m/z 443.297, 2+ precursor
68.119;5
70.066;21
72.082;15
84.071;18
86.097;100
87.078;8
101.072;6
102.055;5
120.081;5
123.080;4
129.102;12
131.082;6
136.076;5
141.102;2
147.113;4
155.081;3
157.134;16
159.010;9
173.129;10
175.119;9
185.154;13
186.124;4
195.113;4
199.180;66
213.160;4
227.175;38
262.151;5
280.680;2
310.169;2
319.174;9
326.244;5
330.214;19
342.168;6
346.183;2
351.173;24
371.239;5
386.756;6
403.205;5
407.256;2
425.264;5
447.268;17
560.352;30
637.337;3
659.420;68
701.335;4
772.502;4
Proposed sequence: LIVIK[Carbamidomethyl]SR
Probability correct: 0.75
Marked peaks: 175.119 = y(1); 262.151 = y(2); 447.268 = y(3); 560.352 = y(4); 280.680 = y(4)++; 659.420 = y(5); 330.214 = y(5)++; 772.502 = y(6); 386.756 = y(6)++; 227.175 = b(2); 326.244 = b(3); 199.180 = a(2); 213.160 = int(IV); 72.082 = immonium V; 86.097 = immonium L/I

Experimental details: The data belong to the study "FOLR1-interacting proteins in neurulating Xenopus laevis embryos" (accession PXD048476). The sample comes from Xenopus laevis. Protein digestion was performed with trypsin. Run on Q Exactive.